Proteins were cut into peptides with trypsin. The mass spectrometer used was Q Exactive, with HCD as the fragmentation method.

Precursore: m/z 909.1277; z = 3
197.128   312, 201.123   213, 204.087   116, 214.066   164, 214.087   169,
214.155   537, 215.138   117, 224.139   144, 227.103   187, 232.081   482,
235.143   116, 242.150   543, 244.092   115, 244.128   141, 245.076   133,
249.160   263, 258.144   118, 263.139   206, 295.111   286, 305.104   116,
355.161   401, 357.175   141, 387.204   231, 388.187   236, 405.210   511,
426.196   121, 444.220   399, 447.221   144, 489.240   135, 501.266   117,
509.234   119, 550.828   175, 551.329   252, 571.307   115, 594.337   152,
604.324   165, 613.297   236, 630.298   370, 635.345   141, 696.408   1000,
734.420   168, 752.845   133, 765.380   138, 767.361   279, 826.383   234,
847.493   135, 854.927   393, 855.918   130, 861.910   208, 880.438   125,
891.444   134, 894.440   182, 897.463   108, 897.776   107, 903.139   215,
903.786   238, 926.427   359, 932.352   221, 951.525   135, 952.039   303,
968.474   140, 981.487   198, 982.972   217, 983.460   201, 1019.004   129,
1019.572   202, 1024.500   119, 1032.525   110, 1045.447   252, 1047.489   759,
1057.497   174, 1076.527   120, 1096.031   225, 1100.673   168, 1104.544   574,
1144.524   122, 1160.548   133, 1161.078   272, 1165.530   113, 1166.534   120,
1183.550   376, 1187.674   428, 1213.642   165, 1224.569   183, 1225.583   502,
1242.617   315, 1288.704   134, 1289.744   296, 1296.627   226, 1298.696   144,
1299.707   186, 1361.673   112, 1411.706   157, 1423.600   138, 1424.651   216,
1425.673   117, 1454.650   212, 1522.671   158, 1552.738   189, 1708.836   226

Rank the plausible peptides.
1. QLYIGNTNIGVQQISDTLHWGPDR (very high)

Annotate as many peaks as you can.
387.204: y3, 444.220: y4, 630.298: y5, 767.361: y6, 880.438: y7, 981.487: y8, 1183.550: y10, 1296.627: y11, 1552.738: y13, 1708.836: y15, 854.927: y15(2+), 968.474: y17(2+), 1019.004: y18(2+), 1104.544: y20(2+), 1161.078: y21(2+), 1242.617: y22(2+), 242.150: b2, 405.210: b3, 1165.530: y10-H2O, 1166.534: y10-NH3, 1096.031: y20-NH3(2+), 224.139: b2-H2O, 388.187: b3-NH3, 501.266: b4-NH3, 1411.706: b13-H2O, 214.155: a2, 903.139: precursor-H2O(3+)

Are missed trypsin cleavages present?
Zero missed sites.